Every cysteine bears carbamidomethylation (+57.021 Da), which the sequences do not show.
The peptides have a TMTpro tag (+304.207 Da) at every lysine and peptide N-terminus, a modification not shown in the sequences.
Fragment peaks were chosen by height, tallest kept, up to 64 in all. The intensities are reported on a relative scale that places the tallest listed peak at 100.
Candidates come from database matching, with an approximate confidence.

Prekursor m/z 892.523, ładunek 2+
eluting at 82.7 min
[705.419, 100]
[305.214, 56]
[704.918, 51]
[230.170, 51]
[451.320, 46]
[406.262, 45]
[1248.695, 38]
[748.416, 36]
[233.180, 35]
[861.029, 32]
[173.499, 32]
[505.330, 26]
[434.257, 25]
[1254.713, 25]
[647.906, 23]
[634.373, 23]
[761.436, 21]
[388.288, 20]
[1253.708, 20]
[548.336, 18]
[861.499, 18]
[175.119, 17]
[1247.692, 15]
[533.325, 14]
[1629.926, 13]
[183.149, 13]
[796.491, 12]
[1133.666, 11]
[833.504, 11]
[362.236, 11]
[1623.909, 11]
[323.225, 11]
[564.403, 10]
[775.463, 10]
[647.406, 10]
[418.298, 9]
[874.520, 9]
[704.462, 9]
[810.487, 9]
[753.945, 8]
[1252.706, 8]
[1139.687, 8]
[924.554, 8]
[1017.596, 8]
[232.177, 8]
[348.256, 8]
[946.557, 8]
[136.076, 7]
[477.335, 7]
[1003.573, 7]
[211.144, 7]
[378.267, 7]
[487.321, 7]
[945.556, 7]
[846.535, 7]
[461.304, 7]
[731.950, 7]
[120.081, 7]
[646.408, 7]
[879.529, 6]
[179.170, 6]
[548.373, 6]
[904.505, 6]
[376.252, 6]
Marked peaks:
m/z 305.214: intact tag
m/z 451.320: y1
m/z 406.262: a1
m/z 505.330: a2
m/z 434.257: b1
m/z 761.436: b4
m/z 533.325: b2
m/z 564.403: y2
m/z 874.520: b5
m/z 704.462: y4-CH4SO
m/z 946.557: b6 M+1
m/z 945.556: b6
m/z 846.535: y6-CH4SO
m/z 646.408: b3
ID: EVLDIAAGM(ox)IK (very high)
Modifications: oxidation on M9
Molecular formula: C67[13C]14H140N14[15N]4O23S
Cleavages seen: 8 of 10
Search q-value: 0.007
Precursor neutral mass: 1783.031 Da

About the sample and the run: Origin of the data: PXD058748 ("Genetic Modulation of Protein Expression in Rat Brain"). Species: Rattus norvegicus. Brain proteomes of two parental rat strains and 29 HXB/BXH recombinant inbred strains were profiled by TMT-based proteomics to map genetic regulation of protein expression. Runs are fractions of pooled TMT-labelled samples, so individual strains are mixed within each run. Recorded for this sample: material: whole brain. Digested with trypsin. Tandem mass spectra were obtained on Orbitrap Fusion by means of HCD fragmentation.